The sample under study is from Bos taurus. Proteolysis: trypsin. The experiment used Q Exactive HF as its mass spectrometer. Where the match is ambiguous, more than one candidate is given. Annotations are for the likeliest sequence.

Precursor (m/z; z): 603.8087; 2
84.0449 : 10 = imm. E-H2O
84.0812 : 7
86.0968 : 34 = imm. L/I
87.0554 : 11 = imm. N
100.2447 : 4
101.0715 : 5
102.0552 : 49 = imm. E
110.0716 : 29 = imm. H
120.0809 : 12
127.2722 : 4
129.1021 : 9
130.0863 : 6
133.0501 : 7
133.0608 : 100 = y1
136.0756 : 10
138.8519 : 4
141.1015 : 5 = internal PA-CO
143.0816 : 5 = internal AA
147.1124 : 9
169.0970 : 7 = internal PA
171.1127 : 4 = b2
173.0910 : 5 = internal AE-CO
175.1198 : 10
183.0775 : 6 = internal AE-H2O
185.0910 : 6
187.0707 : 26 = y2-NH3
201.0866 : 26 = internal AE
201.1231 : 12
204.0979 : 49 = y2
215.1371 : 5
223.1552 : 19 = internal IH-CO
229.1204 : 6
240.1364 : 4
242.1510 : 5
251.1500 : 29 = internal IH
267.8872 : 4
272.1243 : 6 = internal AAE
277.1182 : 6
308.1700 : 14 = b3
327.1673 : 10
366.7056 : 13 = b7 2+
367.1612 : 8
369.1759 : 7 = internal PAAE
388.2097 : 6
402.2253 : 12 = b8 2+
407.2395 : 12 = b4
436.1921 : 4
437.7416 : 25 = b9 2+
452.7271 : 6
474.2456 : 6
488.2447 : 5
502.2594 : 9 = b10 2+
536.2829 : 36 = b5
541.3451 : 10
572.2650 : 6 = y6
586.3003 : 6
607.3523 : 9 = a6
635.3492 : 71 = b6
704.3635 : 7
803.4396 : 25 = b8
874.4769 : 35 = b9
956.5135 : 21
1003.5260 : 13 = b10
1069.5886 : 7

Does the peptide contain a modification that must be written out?
No, nothing to report.

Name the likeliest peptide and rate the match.
GIHVEVPAAEAN (prob. 99%)

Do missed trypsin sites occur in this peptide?
Missed cleavages: none.

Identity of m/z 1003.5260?
Assignment for m/z 1003.5260: b10, i.e. the first 10 residues (GIHVEVPAAE), charge 1+.

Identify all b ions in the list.
b2, b3, b4, b5, b6, b7, b8, b9 and b10.

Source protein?
Electron transfer flavoprotein subunit beta (ETFB, Q2TBV3), residues 86 to 97 (other genes whose proteins hold it: 1).